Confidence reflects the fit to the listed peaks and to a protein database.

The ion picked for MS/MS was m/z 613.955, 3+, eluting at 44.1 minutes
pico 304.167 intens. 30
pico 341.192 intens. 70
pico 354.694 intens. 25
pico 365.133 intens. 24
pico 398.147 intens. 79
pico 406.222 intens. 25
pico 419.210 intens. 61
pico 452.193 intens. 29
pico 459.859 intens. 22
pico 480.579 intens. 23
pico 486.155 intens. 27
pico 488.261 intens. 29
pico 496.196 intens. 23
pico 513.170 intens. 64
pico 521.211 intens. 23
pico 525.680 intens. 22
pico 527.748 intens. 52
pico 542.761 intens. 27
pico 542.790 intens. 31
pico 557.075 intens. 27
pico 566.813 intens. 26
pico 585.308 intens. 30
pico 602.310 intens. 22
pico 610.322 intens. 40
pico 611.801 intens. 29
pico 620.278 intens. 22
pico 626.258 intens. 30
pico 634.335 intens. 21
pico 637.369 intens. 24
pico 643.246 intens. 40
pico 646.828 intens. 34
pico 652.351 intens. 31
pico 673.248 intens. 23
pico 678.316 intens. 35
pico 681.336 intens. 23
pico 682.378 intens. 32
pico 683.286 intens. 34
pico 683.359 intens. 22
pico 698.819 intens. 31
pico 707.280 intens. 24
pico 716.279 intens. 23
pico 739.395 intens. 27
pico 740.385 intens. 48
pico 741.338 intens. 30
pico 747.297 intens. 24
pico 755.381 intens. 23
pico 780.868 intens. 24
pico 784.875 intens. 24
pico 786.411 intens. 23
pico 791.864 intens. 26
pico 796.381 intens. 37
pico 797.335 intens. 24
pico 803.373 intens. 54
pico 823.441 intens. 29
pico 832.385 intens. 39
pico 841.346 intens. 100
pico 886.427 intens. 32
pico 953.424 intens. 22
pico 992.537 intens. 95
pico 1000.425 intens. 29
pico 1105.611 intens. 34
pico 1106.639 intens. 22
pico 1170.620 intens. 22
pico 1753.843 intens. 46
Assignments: {"y3 +HGK": 341.192, "y7": 755.381, "y8 +M": 886.427, "y11++ +LGI": 585.308, "b8": 841.346, "b12++": 620.278, "y6-NH3": 681.336, "y11-CH4SO": 1105.611, "y15-H2O++": 832.385, "b14-H2O++": 741.338}
Best hit: SADMEHLGIMGPM[Oxidation]IHGK - 0.50; alternatively SADMEHLGIM[Oxidation]GPMIHGK - 0.40
The peaks do not settle the modification site.
Measured neutral mass: 1838.843 Da

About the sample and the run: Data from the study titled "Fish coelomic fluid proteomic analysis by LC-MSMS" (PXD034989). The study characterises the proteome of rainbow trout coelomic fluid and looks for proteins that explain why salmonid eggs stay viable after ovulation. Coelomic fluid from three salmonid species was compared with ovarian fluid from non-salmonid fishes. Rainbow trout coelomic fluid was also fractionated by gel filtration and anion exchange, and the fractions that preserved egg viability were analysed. Protein digestion was performed with trypsin. Instrument = timsTOF Pro.